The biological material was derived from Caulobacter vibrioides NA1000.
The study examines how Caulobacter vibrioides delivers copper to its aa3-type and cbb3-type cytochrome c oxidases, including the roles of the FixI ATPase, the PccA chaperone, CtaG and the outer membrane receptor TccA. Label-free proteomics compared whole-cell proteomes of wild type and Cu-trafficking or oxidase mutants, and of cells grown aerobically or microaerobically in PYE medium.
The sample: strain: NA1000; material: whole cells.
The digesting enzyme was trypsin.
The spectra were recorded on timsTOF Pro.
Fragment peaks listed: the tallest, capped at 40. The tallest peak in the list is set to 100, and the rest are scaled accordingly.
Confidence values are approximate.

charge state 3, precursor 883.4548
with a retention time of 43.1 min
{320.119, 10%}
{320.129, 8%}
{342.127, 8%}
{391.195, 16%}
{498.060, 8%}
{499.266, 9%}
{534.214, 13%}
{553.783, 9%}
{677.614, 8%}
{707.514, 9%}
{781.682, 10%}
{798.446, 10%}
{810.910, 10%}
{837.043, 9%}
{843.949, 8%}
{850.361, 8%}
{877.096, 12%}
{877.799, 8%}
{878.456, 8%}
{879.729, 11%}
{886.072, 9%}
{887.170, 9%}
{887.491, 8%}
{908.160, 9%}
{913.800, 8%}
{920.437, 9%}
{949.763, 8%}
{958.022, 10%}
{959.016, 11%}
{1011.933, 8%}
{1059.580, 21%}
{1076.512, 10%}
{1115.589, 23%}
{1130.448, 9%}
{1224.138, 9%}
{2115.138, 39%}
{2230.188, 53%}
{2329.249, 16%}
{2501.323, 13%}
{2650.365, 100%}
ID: FGDVDSIDIEVTTKDPDEIITVVK
Assignment confidence: high
Mods: none
Chemical formula: C117H190N26O43
Calculated mass: 2647.3480 Da
Matched intensity: 34%
Bonds covered: 6 of 23
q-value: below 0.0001
Protein: NADP-dependent malic enzyme (CCNA_03663, A0A0H3CFK2)
Species: Caulobacter vibrioides
Order not fixed by the main ion series: G2-D3, S6-I7, D8-I9, E10-K24
Interpreted peaks:
843.949 y15(2+)
958.022 y17(2+)
2115.138 y19
2230.188 y20
1115.589 y20(2+)
2329.249 y21
2501.323 y23
320.119 b3
534.214 b5
342.127 internal PDE